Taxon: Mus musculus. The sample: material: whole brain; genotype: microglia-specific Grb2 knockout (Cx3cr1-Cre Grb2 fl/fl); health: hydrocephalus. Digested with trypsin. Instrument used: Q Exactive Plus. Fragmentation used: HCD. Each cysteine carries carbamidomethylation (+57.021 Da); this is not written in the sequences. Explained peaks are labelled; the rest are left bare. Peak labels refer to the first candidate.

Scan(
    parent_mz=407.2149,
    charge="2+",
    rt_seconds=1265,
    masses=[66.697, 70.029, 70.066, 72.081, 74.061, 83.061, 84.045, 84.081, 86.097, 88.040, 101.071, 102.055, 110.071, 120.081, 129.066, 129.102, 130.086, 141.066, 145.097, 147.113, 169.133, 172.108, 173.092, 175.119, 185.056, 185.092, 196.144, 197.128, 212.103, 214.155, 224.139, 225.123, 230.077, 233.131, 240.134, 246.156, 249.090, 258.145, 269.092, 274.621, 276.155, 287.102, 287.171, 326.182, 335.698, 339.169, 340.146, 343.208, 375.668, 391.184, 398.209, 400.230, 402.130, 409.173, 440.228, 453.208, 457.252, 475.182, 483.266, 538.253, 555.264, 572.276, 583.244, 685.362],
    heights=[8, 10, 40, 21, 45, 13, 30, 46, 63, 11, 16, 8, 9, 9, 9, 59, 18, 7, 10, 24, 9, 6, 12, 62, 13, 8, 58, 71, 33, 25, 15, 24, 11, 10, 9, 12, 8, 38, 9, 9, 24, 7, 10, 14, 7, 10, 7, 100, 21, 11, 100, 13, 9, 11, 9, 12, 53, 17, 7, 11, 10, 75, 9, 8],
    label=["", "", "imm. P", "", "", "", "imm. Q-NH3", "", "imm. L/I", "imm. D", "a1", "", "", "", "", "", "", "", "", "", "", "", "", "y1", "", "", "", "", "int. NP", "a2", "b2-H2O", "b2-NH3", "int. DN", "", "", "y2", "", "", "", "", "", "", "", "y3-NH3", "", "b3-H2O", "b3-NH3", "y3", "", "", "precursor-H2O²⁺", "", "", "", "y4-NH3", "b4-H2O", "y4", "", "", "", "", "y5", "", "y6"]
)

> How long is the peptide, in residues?
It contains 7 residues.

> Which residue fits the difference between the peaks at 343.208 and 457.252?
Gap: 114.044 | Match: asparagine (N) | Residue mass: 114.043

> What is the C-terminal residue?
R = arginine.

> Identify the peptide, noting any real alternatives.
QLDNPAR [99%]

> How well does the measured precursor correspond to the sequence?
Against the calculated m/z of 407.2143, the error is +1.5 ppm.

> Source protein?
Ubiquitin carboxyl-terminal hydrolase 5 (Usp5, P56399), residues 185 to 191.